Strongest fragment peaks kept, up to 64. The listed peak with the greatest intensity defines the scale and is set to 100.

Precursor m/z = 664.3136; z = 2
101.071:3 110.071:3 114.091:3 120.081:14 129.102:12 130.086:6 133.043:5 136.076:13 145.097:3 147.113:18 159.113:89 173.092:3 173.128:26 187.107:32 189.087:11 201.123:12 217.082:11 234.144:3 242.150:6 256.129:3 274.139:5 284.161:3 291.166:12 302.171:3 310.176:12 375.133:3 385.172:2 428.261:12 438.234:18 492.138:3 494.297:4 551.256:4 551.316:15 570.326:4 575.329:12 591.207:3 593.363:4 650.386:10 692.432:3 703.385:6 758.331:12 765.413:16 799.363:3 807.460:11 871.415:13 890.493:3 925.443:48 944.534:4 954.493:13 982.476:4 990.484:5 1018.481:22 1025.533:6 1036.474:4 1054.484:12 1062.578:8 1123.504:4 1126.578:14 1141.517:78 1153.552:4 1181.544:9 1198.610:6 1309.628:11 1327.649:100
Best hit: SVSEC[Carbamidomethyl]DVLFGSK
Confidence: 0.99
Could also be: n/a
Mods: carbamidomethylation on C5; Mass error: +0.1 ppm; Matched intensity: 53%; Cleavages seen: 10 of 11; Observed mass: 1326.613 Da; Order not shown by the fragments: S1-V2
Peak labels:
120.081,imm F
129.102,y(1)-H2O
130.086,y(1)-NH3
133.043,imm C(cam)
147.113,y(1)
159.113,a(2)
187.107,b(2)
189.087,SE-CO internal
217.082,SE internal
234.144,y(2)
256.129,b(3)-H2O
274.139,b(3)
291.166,y(3)
375.133,C[Carbamidomethyl]DV internal
385.172,b(4)-H2O
438.234,y(4)
492.138,SEC[Carbamidomethyl]D internal
551.316,y(5)
650.386,y(6)
765.413,y(7)
925.443,y(8)
1036.474,y(9)-H2O
1054.484,y(9)
1123.504,y(10)-H2O
1141.517,y(10)

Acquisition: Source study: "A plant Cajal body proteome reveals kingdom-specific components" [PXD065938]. Taxon: Nicotiana benthamiana. Conditions of this sample: material: leaf nuclear fractions and isolated Cajal bodies; extract: fluorescence-activated sorted nuclei and particles, crosslink reversed; method: label-free, Orbitrap Exploris 480, top20 HCD; pooled peak list. Proteins were proteolysed with trypsin. Charge deconvolution was applied to those fragments whose charge was readable.